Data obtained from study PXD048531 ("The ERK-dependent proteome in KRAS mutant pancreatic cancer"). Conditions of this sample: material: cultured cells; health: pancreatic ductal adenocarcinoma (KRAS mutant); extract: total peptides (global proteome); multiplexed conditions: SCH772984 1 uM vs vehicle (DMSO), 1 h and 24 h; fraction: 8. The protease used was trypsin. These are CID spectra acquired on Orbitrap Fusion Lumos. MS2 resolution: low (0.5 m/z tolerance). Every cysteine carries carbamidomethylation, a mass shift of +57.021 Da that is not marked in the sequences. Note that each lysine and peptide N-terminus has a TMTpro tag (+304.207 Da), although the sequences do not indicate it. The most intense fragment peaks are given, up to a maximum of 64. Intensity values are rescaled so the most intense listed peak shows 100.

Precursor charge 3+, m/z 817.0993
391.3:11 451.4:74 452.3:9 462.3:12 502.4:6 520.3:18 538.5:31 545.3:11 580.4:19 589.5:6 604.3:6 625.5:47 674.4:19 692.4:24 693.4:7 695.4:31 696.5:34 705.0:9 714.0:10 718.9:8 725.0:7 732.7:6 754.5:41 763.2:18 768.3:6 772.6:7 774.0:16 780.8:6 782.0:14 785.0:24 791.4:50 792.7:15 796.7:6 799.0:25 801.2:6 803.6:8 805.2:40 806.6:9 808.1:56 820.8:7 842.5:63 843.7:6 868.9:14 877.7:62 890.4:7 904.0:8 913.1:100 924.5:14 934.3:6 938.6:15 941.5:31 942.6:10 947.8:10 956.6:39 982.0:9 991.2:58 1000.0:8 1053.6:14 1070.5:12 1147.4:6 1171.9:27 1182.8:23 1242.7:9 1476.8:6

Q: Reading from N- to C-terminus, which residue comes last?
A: Residue: lysine (K).

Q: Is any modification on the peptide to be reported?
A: Nope.

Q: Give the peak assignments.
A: 451.4 (y1); 538.5 (y2); 625.5 (y3); 696.5 (y4); 924.5 (y6); 520.3 (b2); 890.4 (b5); 714.0 (b10++); 820.8 (b12++); 877.7 (b13++); 913.1 (b14++); 956.6 (b15++); 1000.0 (b16++); 502.4 (b2-H2O); 705.0 (b10-H2O++); 754.5 (b11-H2O++); 904.0 (b14-H2O++); 947.8 (b15-H2O++); 991.2 (b16-H2O++); 589.5 (a3); 452.3 (y1 isotope)

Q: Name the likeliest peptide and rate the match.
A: {"SQPCLTSFNSVDIASSK": "99%"}

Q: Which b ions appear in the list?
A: b2, b5, b10, b12, b13, b14, b15 and b16.

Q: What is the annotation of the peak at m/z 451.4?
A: m/z 451.4 is y1: the last residue (K), charge 1+.

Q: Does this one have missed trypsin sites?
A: None were missed.